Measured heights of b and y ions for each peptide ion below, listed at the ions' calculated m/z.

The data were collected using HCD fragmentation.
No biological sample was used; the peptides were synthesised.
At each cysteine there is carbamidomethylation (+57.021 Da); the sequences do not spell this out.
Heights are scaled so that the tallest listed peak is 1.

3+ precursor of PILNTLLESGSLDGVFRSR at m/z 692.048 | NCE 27
175.1190/0.01 (y1),
211.1441/0.30 (b2),
324.2282/0.09 (b3),
361.2088/0.13 (y6 2+),
438.2711/0.04 (b4),
539.3188/0.04 (b5),
547.2911/0.02 (y10 2+),
565.3205/0.01 (y4),
590.8071/0.07 (y11 2+),
652.4028/0.02 (b6),
655.3284/0.10 (y12 2+),
711.8704/0.25 (y13 2+),
721.4104/0.07 (y6),
765.4869/0.01 (b7),
768.4125/0.16 (y14 2+),
818.9363/0.17 (y15 2+),
836.4373/0.01 (y7),
875.9578/0.40 (y16 2+),
894.5295/0.01 (b8),
932.4998/1.00 (y17 2+),
989.0418/0.13 (y18 2+),
1353.7261/0.01 (b13)

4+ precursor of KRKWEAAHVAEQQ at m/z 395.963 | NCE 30
147.0764/0.15 (y1),
300.1924/0.01 (b4 2+),
336.5226/0.09 (b8 3+),
364.7137/0.03 (b5 2+),
369.5454/0.09 (b9 3+),
393.2245/0.15 (b10 3+),
435.7509/0.03 (b7 2+),
436.2387/0.11 (b11 3+),
478.9249/0.04 (b12 3+),
504.2803/1.00 (b8 2+),
553.8145/0.29 (b9 2+),
589.3331/0.19 (b10 2+),
653.8544/0.15 (b11 2+),
870.4944/0.03 (b7)

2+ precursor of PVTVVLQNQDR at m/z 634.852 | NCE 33
175.1190/0.77 (y1),
197.1284/1.00 (b2),
298.1761/0.44 (b3),
397.2445/0.21 (b4),
418.2045/0.06 (y3),
496.3130/0.12 (b5),
532.2474/0.27 (y4),
660.3060/0.39 (y5),
773.3900/0.55 (y6),
872.4584/0.74 (y7),
971.5269/0.28 (y8),
1072.5746/0.96 (y9)

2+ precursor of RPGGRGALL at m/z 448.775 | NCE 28
132.1019/0.28 (y1),
245.1860/0.15 (y2),
254.1611/0.07 (b2),
262.6562/0.18 (b5 2+),
291.1670/0.07 (b6 2+),
326.6855/0.11 (b7 2+),
368.2041/0.03 (b4),
370.7243/0.37 (y8 2+),
383.2275/0.44 (b8 2+),
643.3886/0.13 (y7),
740.4413/1.00 (y8)

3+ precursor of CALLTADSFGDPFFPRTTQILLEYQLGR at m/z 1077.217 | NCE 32
175.1190/0.03 (y1),
232.0750/0.43 (b2),
232.1404/0.01 (y2),
345.1591/0.76 (b3),
458.2432/0.06 (b4),
473.2831/0.01 (y4),
496.2822/0.01 (y8 2+),
559.2908/0.02 (b5),
630.3279/0.01 (b6),
636.3464/0.06 (y5),
745.3549/0.01 (b7),
765.3890/0.02 (y6),
795.9517/0.01 (y13 2+),
832.3869/0.01 (b8),
844.4781/0.13 (y14 2+),
878.4730/0.02 (y7),
918.0123/0.04 (y15 2+),
991.5466/0.02 (y16 2+),
991.5571/0.02 (y8),
1040.0729/1.00 (y17 2+),
1097.5864/0.02 (y18 2+),
1104.6411/0.01 (y9),
1126.0972/0.07 (y19 2+),
1151.5038/0.01 (b11),
1199.6313/0.05 (y20 2+),
1232.6997/0.01 (y10),
1243.1473/0.13 (y21 2+),
1300.6608/0.12 (y22 2+),
1333.7474/0.01 (y11),
1336.1793/0.14 (y23 2+),
1379.1832/0.01 (b24 2+),
1386.7032/0.22 (y24 2+),
1443.2452/0.09 (y25 2+),
1499.7872/0.03 (y26 2+)

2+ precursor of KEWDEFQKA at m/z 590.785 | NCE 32
218.1499/1.00 (y2),
258.1448/0.20 (b2),
346.2085/0.16 (y3),
369.1768/0.05 (y6 2+),
418.1847/0.01 (b6 2+),
444.2242/0.20 (b3),
493.2769/0.20 (y4),
546.2615/0.03 (b8 2+),
559.2511/0.36 (b4),
622.3195/0.23 (y5),
688.2937/0.49 (b5),
737.3464/0.24 (y6),
835.3621/0.58 (b6),
923.4258/0.68 (y7),
963.4207/0.59 (b7),
1052.4684/0.50 (y8),
1091.5156/0.01 (b8)

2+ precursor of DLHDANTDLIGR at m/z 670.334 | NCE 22
175.1190/0.02 (y1),
232.1404/0.06 (y2),
366.1772/0.21 (b3),
458.3085/0.08 (y4),
481.2041/0.09 (b4),
552.2413/0.08 (b5),
556.2782/1.00 (y10 2+),
612.8202/0.27 (y11 2+),
666.2842/0.02 (b6),
674.3832/0.03 (y6),
788.4261/0.07 (y7),
859.4632/0.13 (y8),
882.3588/0.05 (b8),
974.4902/0.26 (y9),
1108.5270/0.05 (b10),
1165.5483/0.02 (b11)

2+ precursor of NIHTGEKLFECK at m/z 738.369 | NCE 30
147.1128/0.07 (y1),
228.1343/0.05 (b2),
307.1435/0.39 (y2),
365.1932/0.29 (b3),
436.1860/0.09 (y3),
466.2408/0.13 (b4),
523.2623/0.01 (b5),
556.2762/0.04 (y9 2+),
583.2545/0.16 (y4),
624.8057/1.00 (y10 2+),
652.3049/0.05 (b6),
665.3165/0.05 (b11 2+),
681.3477/0.08 (y11 2+),
696.3385/0.09 (y5),
780.3999/0.04 (b7),
824.4335/0.07 (y6),
893.4839/0.05 (b8),
953.4761/0.05 (y7),
1010.4976/0.34 (y8),
1040.5524/0.08 (b9),
1111.5452/0.49 (y9),
1169.5950/0.13 (b10),
1248.6041/0.24 (y10),
1329.6256/0.01 (b11)

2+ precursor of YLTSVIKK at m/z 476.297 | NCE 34
147.1128/0.49 (y1),
275.2078/0.26 (y2),
277.1547/0.28 (b2),
378.2024/0.06 (b3),
388.2918/0.12 (y3),
487.3603/0.05 (y4),
574.3923/0.18 (y5),
675.4399/1.00 (y6),
788.5240/0.21 (y7)